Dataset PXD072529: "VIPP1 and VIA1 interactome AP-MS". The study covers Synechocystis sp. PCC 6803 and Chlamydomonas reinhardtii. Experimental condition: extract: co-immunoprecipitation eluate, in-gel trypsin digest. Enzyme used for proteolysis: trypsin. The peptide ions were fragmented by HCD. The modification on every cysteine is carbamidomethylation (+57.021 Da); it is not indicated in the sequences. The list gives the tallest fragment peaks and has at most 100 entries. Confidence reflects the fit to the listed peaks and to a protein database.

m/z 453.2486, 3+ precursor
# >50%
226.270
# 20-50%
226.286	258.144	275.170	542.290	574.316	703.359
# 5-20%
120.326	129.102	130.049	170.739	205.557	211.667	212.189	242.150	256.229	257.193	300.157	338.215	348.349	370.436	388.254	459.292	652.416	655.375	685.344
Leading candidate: NKLEGLEDALQK - 0.99
Molecular formula: C58H100N16O21
Precursor error: -0.7 ppm
Intensity explained: 51%
Precursor neutral mass: 1356.724 Da
Residues the ladder does not order: N1-G5, Q11-K12
Peaks accounted for:
129.10 y1-H2O
242.15 internal-LQ
258.14 y2-NH3
275.17 y2
338.22 b3-H2O
388.25 y3
459.29 y4
542.29 b5
574.32 y5
655.38 b6
685.34 y6-H2O
703.36 y6